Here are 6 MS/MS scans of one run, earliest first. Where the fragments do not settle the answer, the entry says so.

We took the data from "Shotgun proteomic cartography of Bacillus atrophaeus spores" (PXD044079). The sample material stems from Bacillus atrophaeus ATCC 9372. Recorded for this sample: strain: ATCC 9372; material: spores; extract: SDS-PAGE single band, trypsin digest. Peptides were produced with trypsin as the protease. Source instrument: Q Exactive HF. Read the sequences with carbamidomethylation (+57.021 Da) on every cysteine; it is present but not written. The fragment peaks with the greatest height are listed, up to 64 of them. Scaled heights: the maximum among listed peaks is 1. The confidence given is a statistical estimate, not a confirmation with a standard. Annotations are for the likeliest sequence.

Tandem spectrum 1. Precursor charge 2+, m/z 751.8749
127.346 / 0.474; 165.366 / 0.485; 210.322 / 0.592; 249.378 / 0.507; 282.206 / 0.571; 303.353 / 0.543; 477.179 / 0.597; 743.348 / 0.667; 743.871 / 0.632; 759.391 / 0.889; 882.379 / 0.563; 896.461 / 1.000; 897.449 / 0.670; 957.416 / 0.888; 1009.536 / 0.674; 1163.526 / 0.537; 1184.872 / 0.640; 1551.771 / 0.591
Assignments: 759.391 -> y6, 896.461 -> y7 +H, 1009.536 -> y8 +L, 743.348 -> b7
Match: GSGYQLHIQNEQK at M+1 (leaning, 80%) / anything else (doubtful, 20%)
Observed mass: 1501.735 Da (M+1 peak)

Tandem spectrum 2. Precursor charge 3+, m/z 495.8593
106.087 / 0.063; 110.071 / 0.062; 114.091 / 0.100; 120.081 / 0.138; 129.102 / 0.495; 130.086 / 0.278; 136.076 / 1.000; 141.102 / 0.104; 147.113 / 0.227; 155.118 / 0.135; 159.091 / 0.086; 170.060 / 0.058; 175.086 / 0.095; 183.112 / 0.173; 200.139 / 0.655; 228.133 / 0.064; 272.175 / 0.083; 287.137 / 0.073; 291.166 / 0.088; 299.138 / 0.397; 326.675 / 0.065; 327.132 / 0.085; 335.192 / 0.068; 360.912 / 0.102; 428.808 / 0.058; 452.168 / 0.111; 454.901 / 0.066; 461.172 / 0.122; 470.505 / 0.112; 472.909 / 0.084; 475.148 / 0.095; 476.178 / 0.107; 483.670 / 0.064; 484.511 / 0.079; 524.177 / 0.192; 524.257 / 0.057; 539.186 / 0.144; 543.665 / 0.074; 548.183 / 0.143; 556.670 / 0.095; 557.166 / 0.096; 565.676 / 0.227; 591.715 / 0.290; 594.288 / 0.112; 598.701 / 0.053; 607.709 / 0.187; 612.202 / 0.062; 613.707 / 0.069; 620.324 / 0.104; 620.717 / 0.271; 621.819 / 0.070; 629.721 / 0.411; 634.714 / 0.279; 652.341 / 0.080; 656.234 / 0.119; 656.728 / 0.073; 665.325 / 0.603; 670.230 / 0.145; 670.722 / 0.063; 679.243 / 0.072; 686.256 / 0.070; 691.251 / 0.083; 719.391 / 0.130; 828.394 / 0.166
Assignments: 147.113 -> y1 +K, 548.183 -> y8++, 629.721 -> y9++ +Y, 686.256 -> y10++ +I, 228.133 -> b2 +NI, 129.102 -> y1-H2O, 130.086 -> y1-NH3, 539.186 -> y8-H2O++, 620.717 -> y9-H2O++, 200.139 -> a2, 136.076 -> Y immonium
Match: NIYENCTNYEK, carrying a calcium ion in place of two protons (+37.947 Da) at an undetermined site (tentative, 40%) / anything else (tentative, 60%)
Observed mass: 1484.556 Da

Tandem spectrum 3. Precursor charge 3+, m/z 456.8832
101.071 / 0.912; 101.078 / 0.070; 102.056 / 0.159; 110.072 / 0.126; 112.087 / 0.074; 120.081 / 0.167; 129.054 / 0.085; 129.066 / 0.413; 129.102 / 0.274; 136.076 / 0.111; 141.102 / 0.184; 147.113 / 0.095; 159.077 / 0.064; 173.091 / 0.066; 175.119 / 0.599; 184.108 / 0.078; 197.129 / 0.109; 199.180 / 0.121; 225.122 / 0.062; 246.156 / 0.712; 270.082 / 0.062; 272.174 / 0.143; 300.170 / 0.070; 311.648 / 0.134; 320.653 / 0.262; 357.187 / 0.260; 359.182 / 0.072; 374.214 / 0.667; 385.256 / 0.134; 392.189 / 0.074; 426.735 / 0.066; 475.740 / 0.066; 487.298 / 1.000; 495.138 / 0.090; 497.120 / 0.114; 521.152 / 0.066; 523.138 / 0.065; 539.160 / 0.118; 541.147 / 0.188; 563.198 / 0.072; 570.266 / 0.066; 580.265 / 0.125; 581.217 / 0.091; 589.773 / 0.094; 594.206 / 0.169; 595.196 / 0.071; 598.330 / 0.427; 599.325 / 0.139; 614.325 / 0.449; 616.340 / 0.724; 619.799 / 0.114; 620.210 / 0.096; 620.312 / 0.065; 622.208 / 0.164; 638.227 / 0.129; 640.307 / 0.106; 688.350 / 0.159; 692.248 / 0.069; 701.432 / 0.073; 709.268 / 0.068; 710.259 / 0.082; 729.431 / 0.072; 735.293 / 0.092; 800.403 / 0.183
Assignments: no ion series assigned
Match: unassigned
Observed mass: 1367.628 Da

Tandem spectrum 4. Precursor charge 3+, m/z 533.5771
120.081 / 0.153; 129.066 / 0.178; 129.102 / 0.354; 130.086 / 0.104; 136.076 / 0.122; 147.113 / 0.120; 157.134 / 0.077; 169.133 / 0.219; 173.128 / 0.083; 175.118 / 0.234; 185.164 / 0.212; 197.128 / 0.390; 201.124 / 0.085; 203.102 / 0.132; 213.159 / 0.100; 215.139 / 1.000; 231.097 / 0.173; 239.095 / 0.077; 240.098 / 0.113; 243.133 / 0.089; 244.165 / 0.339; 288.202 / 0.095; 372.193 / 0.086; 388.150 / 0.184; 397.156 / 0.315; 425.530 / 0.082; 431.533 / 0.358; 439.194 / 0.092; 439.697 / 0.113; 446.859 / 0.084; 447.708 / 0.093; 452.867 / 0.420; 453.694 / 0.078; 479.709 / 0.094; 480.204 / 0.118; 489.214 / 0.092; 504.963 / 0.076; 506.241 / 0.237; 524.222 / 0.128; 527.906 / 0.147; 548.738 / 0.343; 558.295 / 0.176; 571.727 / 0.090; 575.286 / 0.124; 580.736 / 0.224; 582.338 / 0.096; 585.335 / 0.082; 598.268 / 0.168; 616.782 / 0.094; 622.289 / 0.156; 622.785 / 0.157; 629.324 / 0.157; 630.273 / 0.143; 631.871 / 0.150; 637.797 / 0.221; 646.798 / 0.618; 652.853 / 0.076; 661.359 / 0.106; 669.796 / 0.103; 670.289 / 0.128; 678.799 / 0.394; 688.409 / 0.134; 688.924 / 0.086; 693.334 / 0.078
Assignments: 175.118 -> y1 +R, 622.289 -> y5, 693.334 -> y6 +A, 580.736 -> y10++, 630.273 -> y11++ +V, 678.799 -> y12++ +P, 452.867 -> y12+++, 243.133 -> b2 +EL, 558.295 -> y5-CH4SO, 548.738 -> y10-CH4SO++, 571.727 -> y10-H2O++, 598.268 -> y11-CH4SO++, 646.798 -> y12-CH4SO++, 669.796 -> y12-H2O++, 670.289 -> y12-NH3++, 215.139 -> a2, 527.906 -> precursor-NH3+++
Match: ELPVSDNIASVNM(+15.99)R, carrying a calcium ion in place of two protons (+37.947 Da) at an undetermined site (tentative, 40%) / anything else (tentative, 60%)
Observed mass: 1597.709 Da

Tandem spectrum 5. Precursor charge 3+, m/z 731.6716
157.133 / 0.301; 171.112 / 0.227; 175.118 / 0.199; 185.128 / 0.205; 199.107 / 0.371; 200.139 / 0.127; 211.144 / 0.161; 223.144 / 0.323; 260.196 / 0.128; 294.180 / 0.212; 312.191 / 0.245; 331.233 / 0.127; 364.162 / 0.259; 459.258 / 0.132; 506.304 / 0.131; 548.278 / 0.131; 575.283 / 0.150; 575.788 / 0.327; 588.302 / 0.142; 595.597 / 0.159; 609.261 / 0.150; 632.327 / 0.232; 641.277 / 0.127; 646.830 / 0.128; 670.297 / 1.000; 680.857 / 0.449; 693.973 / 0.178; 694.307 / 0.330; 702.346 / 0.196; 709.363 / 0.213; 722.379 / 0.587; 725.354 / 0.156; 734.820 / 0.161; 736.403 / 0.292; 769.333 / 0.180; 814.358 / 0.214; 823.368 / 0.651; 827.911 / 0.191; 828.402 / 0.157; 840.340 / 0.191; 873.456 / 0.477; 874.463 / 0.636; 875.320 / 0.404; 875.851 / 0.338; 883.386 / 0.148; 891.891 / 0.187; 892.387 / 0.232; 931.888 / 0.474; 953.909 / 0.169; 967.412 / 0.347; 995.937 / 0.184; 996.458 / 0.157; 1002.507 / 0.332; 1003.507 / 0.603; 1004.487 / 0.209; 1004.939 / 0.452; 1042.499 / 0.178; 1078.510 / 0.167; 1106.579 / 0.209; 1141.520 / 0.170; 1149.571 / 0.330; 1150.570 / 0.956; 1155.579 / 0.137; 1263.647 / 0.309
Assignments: 260.196 -> y2 +LK, 331.233 -> y3 +A, 609.261 -> y10++, 823.368 -> y14++, 891.891 -> y15++ +H, 1004.939 -> y17++ +PE, 670.297 -> y17+++, 693.973 -> y18+++ +A, 185.128 -> b2 +LA, 548.278 -> b5 +PEH, 734.820 -> b13++, 931.888 -> b16++ +CYA, 967.412 -> b17++ +A, 814.358 -> y14-H2O++, 883.386 -> y15-NH3++, 995.937 -> y17-H2O++, 157.133 -> a2, 364.162 -> internal PEH, 694.307 -> y18+++ iso1, 892.387 -> y15++ iso1
Match: LAPEHPYPAPIEDCYAALK plus a calcium ion in place of two protons (+37.947 Da), site not determined (tentative, 40%) / anything else (tentative, 60%)
Observed mass: 2191.993 Da

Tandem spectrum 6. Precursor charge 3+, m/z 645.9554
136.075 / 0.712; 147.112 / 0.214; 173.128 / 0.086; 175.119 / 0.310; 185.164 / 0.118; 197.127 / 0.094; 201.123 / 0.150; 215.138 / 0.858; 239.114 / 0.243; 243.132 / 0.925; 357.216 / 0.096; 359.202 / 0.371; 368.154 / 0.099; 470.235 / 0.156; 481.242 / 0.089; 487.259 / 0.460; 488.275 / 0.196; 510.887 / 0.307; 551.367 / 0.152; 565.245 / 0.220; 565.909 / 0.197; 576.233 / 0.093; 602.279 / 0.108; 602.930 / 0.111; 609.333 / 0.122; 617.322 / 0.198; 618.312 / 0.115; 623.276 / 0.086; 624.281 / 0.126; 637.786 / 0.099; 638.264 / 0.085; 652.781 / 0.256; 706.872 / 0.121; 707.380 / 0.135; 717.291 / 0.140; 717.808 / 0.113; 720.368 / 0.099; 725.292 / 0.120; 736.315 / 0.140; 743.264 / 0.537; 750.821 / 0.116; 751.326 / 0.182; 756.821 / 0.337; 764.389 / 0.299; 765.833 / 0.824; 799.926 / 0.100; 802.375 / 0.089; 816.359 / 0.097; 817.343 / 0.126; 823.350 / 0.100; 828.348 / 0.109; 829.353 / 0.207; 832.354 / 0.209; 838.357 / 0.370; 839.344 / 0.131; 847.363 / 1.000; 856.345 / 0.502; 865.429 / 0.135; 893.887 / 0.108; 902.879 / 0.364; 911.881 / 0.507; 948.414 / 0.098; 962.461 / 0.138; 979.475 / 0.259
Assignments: 175.119 -> y1 +R, 359.202 -> y3 +PS, 487.259 -> y4 +Q, 652.781 -> y11++, 765.833 -> y13++ +PE, 510.887 -> y13+++, 847.363 -> y14++ +Y, 565.245 -> y14+++, 911.881 -> y15++ +E, 243.132 -> b2 +IE, 470.235 -> y4-NH3, 368.154 -> y6-H2O++, 756.821 -> y13-H2O++, 838.357 -> y14-H2O++, 902.879 -> y15-H2O++, 215.138 -> a2, 173.128 -> internal LS-CO, 201.123 -> internal LS, 136.075 -> Y immonium
Match: IEYPEGMYLSIDQPSR + a calcium ion in place of two protons (+37.947 Da) (site open) (fairly confident, 90%)
Species: Bacillus atrophaeus | Observed mass: 1934.844 Da